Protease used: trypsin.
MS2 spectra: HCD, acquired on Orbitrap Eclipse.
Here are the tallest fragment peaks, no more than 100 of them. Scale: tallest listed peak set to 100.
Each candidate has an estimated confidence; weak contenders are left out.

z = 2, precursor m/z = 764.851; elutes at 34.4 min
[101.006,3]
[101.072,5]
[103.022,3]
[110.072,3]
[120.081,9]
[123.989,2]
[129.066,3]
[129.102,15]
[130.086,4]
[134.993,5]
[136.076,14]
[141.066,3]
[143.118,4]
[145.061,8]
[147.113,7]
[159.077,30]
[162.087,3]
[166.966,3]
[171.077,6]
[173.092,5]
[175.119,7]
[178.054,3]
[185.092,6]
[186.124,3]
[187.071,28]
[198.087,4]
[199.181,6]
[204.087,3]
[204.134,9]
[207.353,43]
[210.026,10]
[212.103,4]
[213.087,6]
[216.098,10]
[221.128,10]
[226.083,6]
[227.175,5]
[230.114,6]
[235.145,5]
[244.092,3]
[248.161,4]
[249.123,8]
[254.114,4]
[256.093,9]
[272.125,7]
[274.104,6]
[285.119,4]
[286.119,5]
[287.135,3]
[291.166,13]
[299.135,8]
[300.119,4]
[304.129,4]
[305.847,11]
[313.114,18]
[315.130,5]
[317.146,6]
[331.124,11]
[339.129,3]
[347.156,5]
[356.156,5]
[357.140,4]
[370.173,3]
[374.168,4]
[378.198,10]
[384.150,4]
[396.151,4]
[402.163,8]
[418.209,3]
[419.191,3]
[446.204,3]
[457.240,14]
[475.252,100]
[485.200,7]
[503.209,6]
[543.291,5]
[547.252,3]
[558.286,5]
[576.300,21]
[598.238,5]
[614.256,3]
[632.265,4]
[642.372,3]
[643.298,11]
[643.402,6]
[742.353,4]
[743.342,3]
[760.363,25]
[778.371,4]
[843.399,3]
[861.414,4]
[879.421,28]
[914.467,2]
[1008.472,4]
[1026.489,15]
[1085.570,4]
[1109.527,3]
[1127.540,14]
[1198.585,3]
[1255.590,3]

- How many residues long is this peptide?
  Number of residues: 15.

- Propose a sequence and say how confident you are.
  DASGATFTW[+15.9949]TPSSGK (confidence 0.90)

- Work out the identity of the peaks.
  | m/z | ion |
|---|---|
| 101.072 | GA-28 internal |
| 120.081 | imm F |
| 129.066 | GA internal |
| 129.102 | y1-18 |
| 130.086 | y1-17 |
| 145.061 | SG internal |
| 147.113 | y1 |
| 159.077 | a2 |
| 173.092 | AT internal |
| 185.092 | PS internal |
| 186.124 | y2-18 |
| 187.071 | b2 |
| 198.087 | ASG-18 internal |
| 204.134 | y2 |
| 212.103 | GAT-18 internal |
| 216.098 | ASG internal |
| 221.128 | TF-28 internal |
| 230.114 | GAT internal |
| 249.123 | TF internal |
| 254.114 | PSS-18 internal |
| 256.093 | b3-18 |
| 272.125 | PSS internal |
| 274.104 | b3 |
| 286.119 | TW[+15.9949]-18 internal |
| 287.135 | ASGA internal |
| 291.166 | y3 |
| 304.129 | TW[+15.9949] internal |
| 313.114 | b4-18 |
| 317.146 | SGAT internal |
| 331.124 | b4 |
| 374.168 | a5 |
| 378.198 | y4 |
| 384.150 | b5-18 |
| 402.163 | b5 |
| 457.240 | y5-18 |
| 475.252 | y5 |
| 485.200 | b6-18 |
| 503.209 | b6 |
| 558.286 | y6-18 |
| 576.300 | y6 |
| 632.265 | b7-18 |
| 760.363 | y7-18 |
| 778.371 | y7 |
| 861.414 | y8-18 |
| 879.421 | y8 |
| 1008.472 | y9-18 |
| 1026.489 | y9 |
| 1109.527 | y10-18 |
| 1127.540 | y10 |
| 1198.585 | y11 |
| 1255.590 | y12 |

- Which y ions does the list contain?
  y1, y2, y3, y4, y5, y6, y7, y8, y9, y10, y11 and y12.

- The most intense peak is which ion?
  The ion observed at m/z 475.252 is y5. It represents the last 5 residues (PSSGK), charge 1+.

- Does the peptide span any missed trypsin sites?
  None present.

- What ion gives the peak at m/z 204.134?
  The ion y2 accounts for m/z 204.134: the last 2 residues (GK), charge 1+.